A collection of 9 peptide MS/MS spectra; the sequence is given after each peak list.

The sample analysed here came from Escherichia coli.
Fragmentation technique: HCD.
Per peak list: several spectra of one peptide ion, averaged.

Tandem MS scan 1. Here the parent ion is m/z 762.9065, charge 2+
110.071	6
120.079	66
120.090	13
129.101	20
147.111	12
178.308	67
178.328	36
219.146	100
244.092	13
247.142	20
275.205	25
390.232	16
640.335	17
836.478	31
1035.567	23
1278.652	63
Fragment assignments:
y1 147.11
y2 275.21
y3 390.23
y7 836.48
y9 1035.57
y12 1278.65
b2 247.14
y1-H2O 129.10
a2 219.15
internal N[Deamidated]GA 244.09
immonium F 120.08
First choice: FVN[Deamidated]GAAQGYLIDKK
Assignment confidence: 0.90
Alternatives: none
Mods: deamidation on N3
Calculated mass: 1523.7984 Da
From protein: Glycine betaine/proline betaine-binding periplasmic protein (proX, P0AFM2)

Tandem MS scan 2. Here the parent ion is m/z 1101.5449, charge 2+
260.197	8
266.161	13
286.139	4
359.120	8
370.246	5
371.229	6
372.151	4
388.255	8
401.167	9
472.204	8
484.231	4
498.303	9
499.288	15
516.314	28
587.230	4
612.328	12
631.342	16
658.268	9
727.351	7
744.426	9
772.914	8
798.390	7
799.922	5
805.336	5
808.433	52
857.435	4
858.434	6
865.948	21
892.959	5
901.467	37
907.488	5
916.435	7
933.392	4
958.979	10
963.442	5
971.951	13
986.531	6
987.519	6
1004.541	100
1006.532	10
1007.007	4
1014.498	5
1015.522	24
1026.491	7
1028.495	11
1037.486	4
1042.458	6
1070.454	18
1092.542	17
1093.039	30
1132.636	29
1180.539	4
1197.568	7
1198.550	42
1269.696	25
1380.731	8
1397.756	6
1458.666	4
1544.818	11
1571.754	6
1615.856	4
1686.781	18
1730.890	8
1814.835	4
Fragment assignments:
y2 260.20
y3 388.26
y4 516.31
y5 631.34
y6 744.43
y7 907.49
y8 1004.54
y9 1132.64
y10 1269.70
y11 1397.76
y12 1544.82
y12^2 772.91
y13 1615.86
y13^2 808.43
y14 1730.89
y14^2 865.95
y15^2 901.47
y16^2 958.98
y17^2 1015.52
b3 286.14
b4 401.17
b5 472.20
b6 587.23
b7 658.27
b8 805.34
b9 933.39
b10 1070.45
b11 1198.55
b13 1458.67
b14 1571.75
b15 1686.78
b16 1814.84
b17^2 971.95
b18^2 1028.50
y3-H2O 370.25
y3-NH3 371.23
y4-H2O 498.30
y4-NH3 499.29
y8-H2O 986.53
y8-NH3 987.52
y11-NH3 1380.73
y13-NH3^2 799.92
y14-NH3^2 857.44
y15-NH3^2 892.96
y17-NH3^2 1007.01
b11-H2O 1180.54
b17-NH3^2 963.44
a10 1042.46
precursor-H2O^2 1092.54
precursor-NH3^2 1093.04
internal HK 266.16
internal DQQ 372.15
internal AFQH 484.23
First choice: GDIDAN[Deamidated]AFQHKPYLDQQLK
Assignment confidence: 0.99
Alternatives: none
Mods: deamidation on N6
Calculated mass: 2201.0753 Da
From protein: D-methionine-binding lipoprotein MetQ (metQ, P28635)

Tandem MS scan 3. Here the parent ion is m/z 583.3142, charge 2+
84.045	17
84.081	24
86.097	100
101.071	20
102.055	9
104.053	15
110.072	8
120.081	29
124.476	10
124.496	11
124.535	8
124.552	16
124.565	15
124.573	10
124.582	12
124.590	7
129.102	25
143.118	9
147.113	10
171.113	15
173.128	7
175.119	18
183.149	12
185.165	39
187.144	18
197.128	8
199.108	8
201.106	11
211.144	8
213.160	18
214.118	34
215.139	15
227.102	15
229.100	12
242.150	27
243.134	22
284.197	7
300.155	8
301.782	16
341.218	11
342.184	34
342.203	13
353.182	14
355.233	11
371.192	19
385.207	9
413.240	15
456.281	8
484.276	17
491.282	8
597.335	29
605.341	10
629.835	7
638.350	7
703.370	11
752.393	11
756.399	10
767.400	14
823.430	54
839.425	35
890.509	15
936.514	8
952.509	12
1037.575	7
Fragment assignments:
y1 147.11
y5 491.28
y6 638.35
y7 752.39
y8 839.43
y9 952.51
b3 214.12
y1-H2O 129.10
immonium K-NH3 84.08
immonium L/I 86.10
immonium F 120.08
First choice: GGVLSNFSGTVK
Assignment confidence: 0.99
Alternatives: none
Mods: none
Calculated mass: 1164.6139 Da
From protein: Type 1 fimbrin D-mannose specific adhesin (fimH, P08191)

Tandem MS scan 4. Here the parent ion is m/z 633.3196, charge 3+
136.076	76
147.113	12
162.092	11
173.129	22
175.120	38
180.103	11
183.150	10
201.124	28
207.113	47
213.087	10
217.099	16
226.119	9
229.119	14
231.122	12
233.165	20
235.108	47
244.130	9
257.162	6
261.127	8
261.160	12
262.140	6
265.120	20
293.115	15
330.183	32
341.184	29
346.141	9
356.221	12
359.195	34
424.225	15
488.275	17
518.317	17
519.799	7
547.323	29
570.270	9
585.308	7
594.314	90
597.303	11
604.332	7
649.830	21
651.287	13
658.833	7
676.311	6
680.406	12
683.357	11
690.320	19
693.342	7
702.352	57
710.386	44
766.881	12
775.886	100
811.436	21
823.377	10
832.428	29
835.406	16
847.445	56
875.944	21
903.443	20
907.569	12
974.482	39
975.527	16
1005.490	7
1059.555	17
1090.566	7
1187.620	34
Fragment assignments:
y1 175.12
y5 547.32
y6 710.39
y7 847.45
y7^2 424.23
y8^2 488.28
y9 1090.57
y10 1187.62
y10^2 594.31
y11^2 658.83
y12^2 702.35
y13^2 775.89
y14^2 832.43
y15^2 875.94
b2 235.11
y10-H2O^2 585.31
y11-H2O^2 649.83
y13-H2O^2 766.88
b2-H2O 217.10
b3-H2O 330.18
a2 207.11
internal SI-CO 173.13
internal SI 201.12
internal PD 213.09
internal IF-CO 233.17
internal DK 244.13
internal IF 261.16
internal PDK 341.18
immonium Y 136.08
First choice: FSIFSEPDKHYSATLR
Assignment confidence: 0.99
Alternatives: none
Mods: none
Calculated mass: 1896.9370 Da

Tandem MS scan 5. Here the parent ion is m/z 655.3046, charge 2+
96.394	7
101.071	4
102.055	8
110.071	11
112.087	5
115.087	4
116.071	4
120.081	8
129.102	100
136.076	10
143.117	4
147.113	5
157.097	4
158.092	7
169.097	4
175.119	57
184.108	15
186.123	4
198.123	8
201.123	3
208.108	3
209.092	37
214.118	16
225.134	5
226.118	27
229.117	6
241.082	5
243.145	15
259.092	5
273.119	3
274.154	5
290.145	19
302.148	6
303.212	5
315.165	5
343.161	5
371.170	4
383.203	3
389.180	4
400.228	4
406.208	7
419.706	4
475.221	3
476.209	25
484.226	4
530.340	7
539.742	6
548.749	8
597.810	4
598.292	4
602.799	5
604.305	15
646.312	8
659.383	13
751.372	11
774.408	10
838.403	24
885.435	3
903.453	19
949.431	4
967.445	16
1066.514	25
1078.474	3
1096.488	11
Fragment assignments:
y1 175.12
y2 290.15
y4 476.21
y5 604.31
y6 751.37
y7 838.40
y7^2 419.71
y8 967.45
y8^2 484.23
y9 1096.49
y9^2 548.75
b3 214.12
b4 343.16
y1-NH3 158.09
y2-NH3 273.12
y8-H2O 949.43
y8-H2O^2 475.22
y9-H2O 1078.47
y9-H2O^2 539.74
a3 186.12
a4 315.17
immonium E 102.06
immonium R-NH3 112.09
immonium F 120.08
First choice: GGVEESFKGEDR
Assignment confidence: 0.99
Alternatives: none
Mods: none
Calculated mass: 1308.5946 Da
From protein: 2,3-bisphosphoglycerate-independent phosphoglycerate mutase (gpmI, P37689)

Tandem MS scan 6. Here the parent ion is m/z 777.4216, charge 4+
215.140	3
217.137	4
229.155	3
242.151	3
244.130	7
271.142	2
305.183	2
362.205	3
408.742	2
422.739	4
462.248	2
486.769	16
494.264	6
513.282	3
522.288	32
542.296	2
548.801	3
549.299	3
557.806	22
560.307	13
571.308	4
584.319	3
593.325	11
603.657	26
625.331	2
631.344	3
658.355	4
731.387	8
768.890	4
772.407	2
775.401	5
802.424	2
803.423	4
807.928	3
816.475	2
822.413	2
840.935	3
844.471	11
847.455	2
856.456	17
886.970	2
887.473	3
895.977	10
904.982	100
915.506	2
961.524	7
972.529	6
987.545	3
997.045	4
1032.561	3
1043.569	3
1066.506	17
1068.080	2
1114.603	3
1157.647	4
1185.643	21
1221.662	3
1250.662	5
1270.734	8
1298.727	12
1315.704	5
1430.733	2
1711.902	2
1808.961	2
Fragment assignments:
y3 305.18
y4 362.21
y6 560.31
y7 631.34
y9 775.40
y11 987.55
y14 1315.70
y14^2 658.36
y15 1430.73
y16^2 772.41
y17^2 807.93
y18 1711.90
y18^2 856.46
y18^3 571.31
y19 1808.96
y19^2 904.98
y19^3 603.66
y20^2 961.52
y21^2 997.05
y22^2 1032.56
y23^2 1068.08
b4 462.25
b7 731.39
b8 844.47
b8^2 422.74
b9 972.53
b9^2 486.77
b10 1043.57
b10^2 522.29
b11 1114.60
b11^2 557.81
b12 1185.64
b12^2 593.33
b13 1298.73
y6-H2O 542.30
y18-H2O^2 847.46
y19-H2O^2 895.98
b10-H2O^2 513.28
b11-H2O^2 548.80
b12-H2O^2 584.32
b23-H2O^2 1157.65
a8 816.48
a13 1270.73
internal IQ 242.15
internal QAA 271.14
internal PPALD 494.26
b11-H2O^2 13C 549.30
First choice: GFTRPTAIQAAAIPPALDGRDVLGSAPTGTGK
Assignment confidence: 0.99
Alternatives: none
Mods: none
Calculated mass: 3105.6571 Da
From protein: ATP-dependent RNA helicase SrmB (srmB, P21507)

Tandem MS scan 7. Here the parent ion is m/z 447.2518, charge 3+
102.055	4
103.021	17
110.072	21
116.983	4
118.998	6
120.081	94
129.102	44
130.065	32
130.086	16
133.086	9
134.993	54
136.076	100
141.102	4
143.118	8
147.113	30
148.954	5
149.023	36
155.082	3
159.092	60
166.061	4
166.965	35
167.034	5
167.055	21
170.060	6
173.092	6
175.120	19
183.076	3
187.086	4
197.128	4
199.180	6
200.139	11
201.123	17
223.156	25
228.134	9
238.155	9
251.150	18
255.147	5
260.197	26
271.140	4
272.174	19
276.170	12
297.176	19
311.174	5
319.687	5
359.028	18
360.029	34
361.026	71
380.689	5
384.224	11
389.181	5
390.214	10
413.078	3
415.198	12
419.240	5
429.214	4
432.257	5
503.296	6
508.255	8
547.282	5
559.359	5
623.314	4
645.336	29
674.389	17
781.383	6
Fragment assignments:
y1 147.11
y2 260.20
y4 559.36
y5 674.39
b2 276.17
b3 390.21
b4 503.30
b6 781.38
y1-H2O 129.10
y1-NH3 130.09
internal DIW 415.20
immonium F 120.08
immonium Y 136.08
immonium W 159.09
First choice: FKNLYDIWLK
Assignment confidence: 0.99
Alternatives: none
Mods: none
Calculated mass: 1338.7336 Da
From protein: Uronate isomerase (uxaC, P0A8G3)

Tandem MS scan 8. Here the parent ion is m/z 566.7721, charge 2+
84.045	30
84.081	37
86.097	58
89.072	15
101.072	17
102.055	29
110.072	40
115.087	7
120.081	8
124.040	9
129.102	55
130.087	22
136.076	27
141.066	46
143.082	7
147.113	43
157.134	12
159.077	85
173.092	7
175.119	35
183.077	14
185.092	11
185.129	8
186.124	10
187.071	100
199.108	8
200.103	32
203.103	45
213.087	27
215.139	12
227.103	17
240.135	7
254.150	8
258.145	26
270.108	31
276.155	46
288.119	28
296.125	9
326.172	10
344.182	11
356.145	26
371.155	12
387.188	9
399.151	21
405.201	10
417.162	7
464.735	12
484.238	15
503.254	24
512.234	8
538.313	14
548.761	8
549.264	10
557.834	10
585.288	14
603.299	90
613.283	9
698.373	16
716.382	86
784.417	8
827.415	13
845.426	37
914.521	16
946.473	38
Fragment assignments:
y3 344.18
y6 603.30
y7 716.38
y8 845.43
y9 946.47
b2 187.07
b3 288.12
b4 417.16
y3-H2O 326.17
y6-H2O 585.29
y7-H2O 698.37
y8-H2O 827.42
b3-H2O 270.11
b4-H2O 399.15
b5-H2O 512.23
a2 159.08
internal LA-CO 157.13
internal DP-CO 185.09
internal LA 185.13
internal DP 213.09
immonium E-H2O 84.05
immonium L/I 86.10
immonium E 102.06
First choice: GETELASTDPL
Assignment confidence: 0.99
Alternatives: none
Mods: none
Calculated mass: 1131.5295 Da

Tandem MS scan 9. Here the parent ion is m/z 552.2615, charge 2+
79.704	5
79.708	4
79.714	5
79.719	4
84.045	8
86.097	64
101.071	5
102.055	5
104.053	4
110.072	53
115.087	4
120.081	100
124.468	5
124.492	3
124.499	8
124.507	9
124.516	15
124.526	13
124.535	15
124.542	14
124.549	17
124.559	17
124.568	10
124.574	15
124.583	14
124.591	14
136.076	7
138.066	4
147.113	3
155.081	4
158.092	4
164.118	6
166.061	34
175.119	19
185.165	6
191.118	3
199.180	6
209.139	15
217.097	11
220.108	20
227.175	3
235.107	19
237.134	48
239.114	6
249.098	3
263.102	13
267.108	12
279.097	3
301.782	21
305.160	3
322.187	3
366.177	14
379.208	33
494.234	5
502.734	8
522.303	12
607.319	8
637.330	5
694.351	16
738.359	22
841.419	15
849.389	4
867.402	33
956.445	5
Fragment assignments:
y1 175.12
y2 322.19
y4 522.30
y5 637.33
y6 694.35
y7 841.42
y8 956.45
b2 263.10
y1-NH3 158.09
y2-NH3 305.16
a2 235.11
immonium L/I 86.10
immonium F 120.08
First choice: FDFGDSLFR
Assignment confidence: 0.99
Alternatives: none
Mods: none
Calculated mass: 1102.5084 Da
From protein: Inner membrane ABC transporter permease protein YejB (yejB, P0AFU0)